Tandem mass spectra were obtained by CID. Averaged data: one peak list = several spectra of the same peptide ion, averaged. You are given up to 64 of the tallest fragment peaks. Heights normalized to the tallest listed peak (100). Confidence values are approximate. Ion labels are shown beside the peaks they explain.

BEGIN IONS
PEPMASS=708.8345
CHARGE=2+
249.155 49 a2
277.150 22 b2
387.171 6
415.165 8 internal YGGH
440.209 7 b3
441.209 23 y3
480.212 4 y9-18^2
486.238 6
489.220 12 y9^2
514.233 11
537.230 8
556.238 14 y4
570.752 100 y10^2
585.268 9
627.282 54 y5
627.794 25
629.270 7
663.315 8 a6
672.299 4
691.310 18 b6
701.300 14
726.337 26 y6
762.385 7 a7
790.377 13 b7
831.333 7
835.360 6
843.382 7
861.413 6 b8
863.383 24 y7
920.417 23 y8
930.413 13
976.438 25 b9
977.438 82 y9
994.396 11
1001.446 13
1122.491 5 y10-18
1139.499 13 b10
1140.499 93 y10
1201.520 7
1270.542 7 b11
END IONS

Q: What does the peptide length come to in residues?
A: A total of 12 residues.

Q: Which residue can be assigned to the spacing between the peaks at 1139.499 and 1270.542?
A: The interval measures 131.043 and matches methionine (M), residue mass 131.040.

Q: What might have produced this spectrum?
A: YIYGGHVADYMK
Conf.: high, 99%